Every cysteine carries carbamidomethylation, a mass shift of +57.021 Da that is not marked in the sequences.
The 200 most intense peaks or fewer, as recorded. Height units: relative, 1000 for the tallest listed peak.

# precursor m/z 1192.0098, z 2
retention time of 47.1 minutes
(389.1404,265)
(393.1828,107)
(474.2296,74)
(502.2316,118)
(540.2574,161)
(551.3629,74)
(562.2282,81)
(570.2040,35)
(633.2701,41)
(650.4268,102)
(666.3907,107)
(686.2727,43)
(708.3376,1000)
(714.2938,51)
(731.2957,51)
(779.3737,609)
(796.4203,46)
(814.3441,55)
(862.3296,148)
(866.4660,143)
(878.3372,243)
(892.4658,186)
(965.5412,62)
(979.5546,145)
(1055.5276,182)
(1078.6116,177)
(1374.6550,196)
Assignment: (-17.03)-QYNLDNM(+15.99)MDGFYIAPAFMDK (confidence 70%); or (-17.03)-QYNLDNMM(+15.99)DGFYIAPAFMDK (confidence 25%)
These differ only in where the modification sits.
Interpreted peaks (best match): 389.14 b3 | 393.18 y3 | 502.23 b4 | 540.26 y4 | 708.34 y6 | 731.30 b6 | 779.37 y7 | 814.34 b7-CH4SO | 878.34 b7 | 892.47 y8 | 1055.53 y9 | 1374.66 y12

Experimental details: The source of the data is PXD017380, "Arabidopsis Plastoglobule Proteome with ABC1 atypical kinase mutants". The sample originates from Arabidopsis thaliana. Digestion: trypsin. MS used: Q Exactive.